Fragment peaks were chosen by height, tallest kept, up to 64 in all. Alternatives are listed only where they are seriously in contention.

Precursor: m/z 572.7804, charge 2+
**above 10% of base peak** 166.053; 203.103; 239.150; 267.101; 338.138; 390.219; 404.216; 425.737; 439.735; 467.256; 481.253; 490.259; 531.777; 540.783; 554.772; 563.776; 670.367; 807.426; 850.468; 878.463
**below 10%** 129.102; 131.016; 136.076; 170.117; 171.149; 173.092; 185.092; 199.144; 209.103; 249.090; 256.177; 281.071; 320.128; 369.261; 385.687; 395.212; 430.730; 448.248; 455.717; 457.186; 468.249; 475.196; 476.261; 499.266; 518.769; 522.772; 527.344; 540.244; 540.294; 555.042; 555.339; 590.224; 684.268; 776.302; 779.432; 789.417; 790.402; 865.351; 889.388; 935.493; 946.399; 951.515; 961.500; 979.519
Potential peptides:
1. VRLWDHATM(+15.99) | 0.99
Mods: oxidation on M9
Chemical formula: C50H77N15O14S
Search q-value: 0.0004
Source protein: Serine-threonine kinase receptor-associated protein (STRAP, Q9Y3F4)
Location: 166-174
Protein's organism: Homo sapiens
Precursor neutral mass: 1143.546 Da
Order not fixed by the main ion series: V1-R2
Annotated peaks: 404.22 b6^2 | 670.37 b5 | 563.78 precursor-H2O^2 | 267.10 y2 | 439.74 b7^2 | 166.05 y1 | 490.26 b8^2 | 540.78 precursor-CH4SO^2 | 878.46 b7 | 807.43 b6 | 481.25 b8-H2O^2 | 850.47 a7 | 239.15 b2-NH3 | 338.14 y3 | 203.10 y2-CH4SO | 475.20 y4 | 320.13 y3-H2O | 555.34 b4 | 979.52 b8 | 249.09 y2-H2O | 256.18 b2 | 173.09 internal AT | 209.10 internal HA | 889.39 y7 | 590.22 y5 | 395.21 b6-H2O^2 | 430.73 b7-H2O^2 | 961.50 b8-H2O | 779.43 a6 | 457.19 y4-H2O | 369.26 b3 | 776.30 y6 | 789.42 b6-H2O | 527.34 a4 | 790.40 b6-NH3 | 951.52 a8

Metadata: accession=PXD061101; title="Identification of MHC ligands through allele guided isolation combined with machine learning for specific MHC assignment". The biological material was derived from Homo sapiens. Conditions of this sample: strain: LP-1; material: cell line MHC class I immunopeptides; extract: 50% acetonitrile C18 elution. The experiment did not involve protease digestion of the sample. Instrument and fragmentation method: Q Exactive, HCD.